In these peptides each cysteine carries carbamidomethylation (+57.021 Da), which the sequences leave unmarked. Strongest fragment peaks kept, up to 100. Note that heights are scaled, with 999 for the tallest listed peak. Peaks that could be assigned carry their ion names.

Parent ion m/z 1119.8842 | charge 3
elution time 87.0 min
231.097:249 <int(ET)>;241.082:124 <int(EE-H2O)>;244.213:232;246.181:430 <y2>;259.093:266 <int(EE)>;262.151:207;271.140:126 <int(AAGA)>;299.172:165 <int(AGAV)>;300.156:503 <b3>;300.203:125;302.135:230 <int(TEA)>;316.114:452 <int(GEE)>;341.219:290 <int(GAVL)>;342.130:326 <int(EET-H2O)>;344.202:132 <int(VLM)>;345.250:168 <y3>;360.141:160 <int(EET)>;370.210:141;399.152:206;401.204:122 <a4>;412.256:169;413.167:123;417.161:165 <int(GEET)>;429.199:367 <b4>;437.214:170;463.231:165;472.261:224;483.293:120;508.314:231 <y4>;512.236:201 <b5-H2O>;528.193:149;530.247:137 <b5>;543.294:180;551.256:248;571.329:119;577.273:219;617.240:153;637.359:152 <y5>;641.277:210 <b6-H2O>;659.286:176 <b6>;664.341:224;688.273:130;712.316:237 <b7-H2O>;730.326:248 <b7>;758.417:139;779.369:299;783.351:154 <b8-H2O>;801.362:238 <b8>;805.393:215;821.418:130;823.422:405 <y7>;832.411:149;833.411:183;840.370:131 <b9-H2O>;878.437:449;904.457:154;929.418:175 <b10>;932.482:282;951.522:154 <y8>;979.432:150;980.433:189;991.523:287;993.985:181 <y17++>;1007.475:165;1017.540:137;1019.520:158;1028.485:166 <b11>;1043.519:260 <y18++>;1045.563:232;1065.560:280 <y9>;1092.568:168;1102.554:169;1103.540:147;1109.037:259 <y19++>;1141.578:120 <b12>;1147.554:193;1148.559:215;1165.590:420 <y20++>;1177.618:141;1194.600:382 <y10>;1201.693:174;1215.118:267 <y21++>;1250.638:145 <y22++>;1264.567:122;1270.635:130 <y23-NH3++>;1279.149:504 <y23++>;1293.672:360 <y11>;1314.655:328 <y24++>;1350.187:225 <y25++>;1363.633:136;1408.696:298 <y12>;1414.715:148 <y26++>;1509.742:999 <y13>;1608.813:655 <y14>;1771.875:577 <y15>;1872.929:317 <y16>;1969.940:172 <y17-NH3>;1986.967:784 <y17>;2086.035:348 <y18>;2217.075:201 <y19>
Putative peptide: LGEETEAAGAVLMVNTYVTDVENKGEEYVVK
Reliability: confident
Modified residues: none
Molecular formula: C146H233N35O53S
Monoisotopic mass: 3356.6334 Da
Precursor error: -0.8 ppm
Bond coverage: 26 of 30
Organism: Entamoeba histolytica
Observed mass: 3356.631 Da
Stretches of unproven order: L1-E3, G25-E26, V30-K31

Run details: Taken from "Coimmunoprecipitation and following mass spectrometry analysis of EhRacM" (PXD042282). The sample originates from Entamoeba histolytica HM-1:IMSS. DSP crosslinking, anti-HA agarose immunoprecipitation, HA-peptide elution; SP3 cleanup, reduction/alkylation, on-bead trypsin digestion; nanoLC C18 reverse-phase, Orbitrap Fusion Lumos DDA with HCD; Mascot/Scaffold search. The sample: strain: HM-1:IMSS; material: trophozoites; genotype: empty vector (pEhEx-HA mock); treatment: DSP crosslinking; medium: BIS medium; extract: anti-HA co-immunoprecipitation eluate. Proteins were subjected to digestion with trypsin. MS/MS acquired on Orbitrap Fusion Lumos.